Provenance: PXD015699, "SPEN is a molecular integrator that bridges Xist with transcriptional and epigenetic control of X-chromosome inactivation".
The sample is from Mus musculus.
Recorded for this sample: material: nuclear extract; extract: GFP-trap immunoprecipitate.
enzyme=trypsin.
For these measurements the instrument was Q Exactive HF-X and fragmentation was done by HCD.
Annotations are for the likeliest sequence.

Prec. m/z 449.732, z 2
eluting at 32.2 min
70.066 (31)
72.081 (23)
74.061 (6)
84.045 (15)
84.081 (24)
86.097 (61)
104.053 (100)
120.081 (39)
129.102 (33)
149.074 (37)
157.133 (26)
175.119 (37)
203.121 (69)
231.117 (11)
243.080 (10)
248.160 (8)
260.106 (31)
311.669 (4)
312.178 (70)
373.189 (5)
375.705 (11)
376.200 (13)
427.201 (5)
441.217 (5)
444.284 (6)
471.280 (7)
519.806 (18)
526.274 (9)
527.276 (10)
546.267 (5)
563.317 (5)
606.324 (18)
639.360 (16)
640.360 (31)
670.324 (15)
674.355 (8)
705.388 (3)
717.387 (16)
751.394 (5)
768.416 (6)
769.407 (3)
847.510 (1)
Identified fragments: Imm-V = 72.081 | Imm-Q-NH3 = 84.045 | Imm-L/I = 86.097 | Imm-M = 104.053 | y1 = 175.119 | b2-NH3 = 243.080 | b2 = 260.106 | y5-NH3 2+ = 311.669 | y2 = 312.178 | b3 = 373.189 | y3 = 427.201 | precursor-NH3 2+ = 441.217 | y4 = 526.274 | y5 = 639.360
Best hit: MQLVDHR 99%
Modified residues: none; Monoisotopic mass: 897.4491 Da; Matched intensity: 46%; Bond coverage: 5 of 6; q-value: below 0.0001; Protein match: Probable ATP-dependent RNA helicase DDX17 (Ddx17, Q501J6); Location: 470-476; Protein's organism: Mus musculus